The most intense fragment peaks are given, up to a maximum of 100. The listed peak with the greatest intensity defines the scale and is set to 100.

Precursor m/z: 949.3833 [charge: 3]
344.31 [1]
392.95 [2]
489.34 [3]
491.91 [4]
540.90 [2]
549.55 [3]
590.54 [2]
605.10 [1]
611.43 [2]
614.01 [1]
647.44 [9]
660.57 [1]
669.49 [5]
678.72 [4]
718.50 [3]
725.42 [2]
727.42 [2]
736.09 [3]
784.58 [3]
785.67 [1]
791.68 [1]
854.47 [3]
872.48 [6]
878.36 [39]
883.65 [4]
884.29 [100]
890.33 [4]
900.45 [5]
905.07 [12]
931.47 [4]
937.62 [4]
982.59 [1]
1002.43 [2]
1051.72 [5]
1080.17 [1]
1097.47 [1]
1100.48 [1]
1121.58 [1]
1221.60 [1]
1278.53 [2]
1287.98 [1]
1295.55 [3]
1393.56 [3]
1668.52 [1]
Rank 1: [+229.1629]-NGPLNES[+79.9663]QEDEEDS[+79.9663]EHGTSLNR
Confidence in the match: near certain, 98%
Chemical formula: C104[13C]4H171N32[15N]O53P2 | Error: +0.0 ppm | Share of listed intensity explained: 62% | Cleavages seen: 10 of 21 | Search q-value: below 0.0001 | Species: Homo sapiens
Annotation: 884.29 is b13++; 905.07 is y15-NH3++; 647.44 is y6+; 491.91 is y9-H3PO4++; 784.58 is y7+; 854.47 is b6+; 718.50 is y12-H2O++; 489.34 is y4+; 1393.56 is b10+; 549.55 is y10-H3PO4++; 736.09 is y13-H3PO4++; 1295.55 is b10-H3PO4+; 540.90 is y9++; 611.43 is b4+; 725.42 is b5+; 1278.53 is b9+; 982.59 is y9-H3PO4+; 1097.47 is y10-H3PO4+; 785.67 is y7+ iso1; 344.31 is b1+

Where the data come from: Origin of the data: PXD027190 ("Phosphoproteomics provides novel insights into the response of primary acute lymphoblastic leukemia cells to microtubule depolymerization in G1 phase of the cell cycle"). In terms of species, the sample is from Homo sapiens. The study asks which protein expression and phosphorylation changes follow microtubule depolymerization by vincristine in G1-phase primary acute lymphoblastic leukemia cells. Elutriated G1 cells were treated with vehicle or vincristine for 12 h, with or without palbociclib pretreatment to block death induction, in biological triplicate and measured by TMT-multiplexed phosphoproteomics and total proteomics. The sample: strain: ALL-5 primary acute lymphoblastic leukemia cells; material: cells (G1 phase, elutriated); health: acute lymphoblastic leukemia; medium: Iscove's Modified Dulbecco's Medium with supplements; extract: phosphopeptide enriched (TiO2 and Fe-NTA). The proteins were cleaved with trypsin. Instrument | Orbitrap Fusion Lumos. Expect fragment mass errors of up to 0.5 m/z.